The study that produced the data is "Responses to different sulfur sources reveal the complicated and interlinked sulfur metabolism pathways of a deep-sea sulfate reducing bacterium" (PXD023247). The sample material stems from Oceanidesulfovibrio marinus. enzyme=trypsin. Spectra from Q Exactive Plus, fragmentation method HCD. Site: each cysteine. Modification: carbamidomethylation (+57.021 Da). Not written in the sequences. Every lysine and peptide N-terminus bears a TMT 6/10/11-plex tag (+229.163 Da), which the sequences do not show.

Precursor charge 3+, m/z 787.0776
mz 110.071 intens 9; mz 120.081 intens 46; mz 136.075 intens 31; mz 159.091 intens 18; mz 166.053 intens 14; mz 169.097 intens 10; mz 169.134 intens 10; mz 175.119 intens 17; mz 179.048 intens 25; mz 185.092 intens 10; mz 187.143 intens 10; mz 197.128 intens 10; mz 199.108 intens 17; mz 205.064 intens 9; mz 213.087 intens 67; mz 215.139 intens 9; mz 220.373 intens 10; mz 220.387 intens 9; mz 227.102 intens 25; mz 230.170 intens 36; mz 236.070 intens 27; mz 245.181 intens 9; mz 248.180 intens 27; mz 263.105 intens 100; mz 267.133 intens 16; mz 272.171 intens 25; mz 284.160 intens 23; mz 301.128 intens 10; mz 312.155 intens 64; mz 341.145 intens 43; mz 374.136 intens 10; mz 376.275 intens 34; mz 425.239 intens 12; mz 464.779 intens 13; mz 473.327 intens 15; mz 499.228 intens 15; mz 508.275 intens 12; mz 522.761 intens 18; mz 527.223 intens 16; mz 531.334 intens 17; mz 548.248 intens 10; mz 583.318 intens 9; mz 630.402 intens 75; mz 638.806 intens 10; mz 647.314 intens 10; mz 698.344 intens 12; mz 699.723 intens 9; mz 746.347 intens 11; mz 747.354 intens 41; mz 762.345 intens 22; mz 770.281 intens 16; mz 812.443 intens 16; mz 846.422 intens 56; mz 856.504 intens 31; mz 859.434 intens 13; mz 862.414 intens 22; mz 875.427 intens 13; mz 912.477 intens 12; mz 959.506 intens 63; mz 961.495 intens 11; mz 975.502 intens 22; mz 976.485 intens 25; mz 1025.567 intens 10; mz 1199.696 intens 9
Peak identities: [(175.119, "y_1"), (230.170, "whole tag"), (272.171, "y_2"), (548.248, "y_4"), (583.318, "y_5-64"), (647.314, "y_5"), (698.344, "y_6-64"), (747.354, "b_4"), (762.345, "y_6"), (846.422, "b_5"), (875.427, "y_7"), (912.477, "y_8-64"), (959.506, "b_6"), (1025.567, "y_9-64")]
ID: QMEEVIPDVLTLDVEM[Oxidation]PR (secure, 99%)
Modifications: oxidation on M16; Error: +4.1 ppm; Matched intensity: 24%; Organism: Oceanidesulfovibrio marinus; Neutral mass: 2358.211 Da